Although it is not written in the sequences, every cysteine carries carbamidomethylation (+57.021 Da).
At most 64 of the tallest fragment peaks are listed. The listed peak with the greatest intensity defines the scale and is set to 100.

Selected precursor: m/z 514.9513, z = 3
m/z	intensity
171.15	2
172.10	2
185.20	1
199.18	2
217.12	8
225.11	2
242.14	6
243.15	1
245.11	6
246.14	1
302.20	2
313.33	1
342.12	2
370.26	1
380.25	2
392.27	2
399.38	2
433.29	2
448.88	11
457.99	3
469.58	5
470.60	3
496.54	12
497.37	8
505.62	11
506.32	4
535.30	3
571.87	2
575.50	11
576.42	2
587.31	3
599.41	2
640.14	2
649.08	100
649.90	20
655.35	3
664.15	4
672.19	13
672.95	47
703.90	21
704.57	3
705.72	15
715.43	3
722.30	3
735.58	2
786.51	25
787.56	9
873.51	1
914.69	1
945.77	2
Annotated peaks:
  535.30 y9^2
  599.41 y10^2 +Q
  672.95 y11^2 +F
  448.88 y11^3
  722.30 y12^2 +V
Best candidate: VVFQQYAGTEVK(+8)R(+10) (confidence 0.99)
Calculated monoisotopic mass: 1541.8321 Da
Cleavages seen: 4 of 12
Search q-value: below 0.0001
Protein's organism: Staphylococcus aureus
Observed mass: 1541.832 Da
Order not fixed by the main ion series: Q5-R13

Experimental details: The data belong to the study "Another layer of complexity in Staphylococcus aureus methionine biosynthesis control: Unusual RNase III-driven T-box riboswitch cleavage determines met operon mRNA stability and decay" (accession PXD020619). Sample organism: Staphylococcus aureus subsp. aureus str. Newman. Recorded for this sample: strain: Newman; material: cells; medium: chemically defined medium without methionine; treatment: methionine addition after methionine deprivation; dose: 10 mM methionine. Enzyme: trypsin. MS2 resolution: low (0.5 m/z tolerance).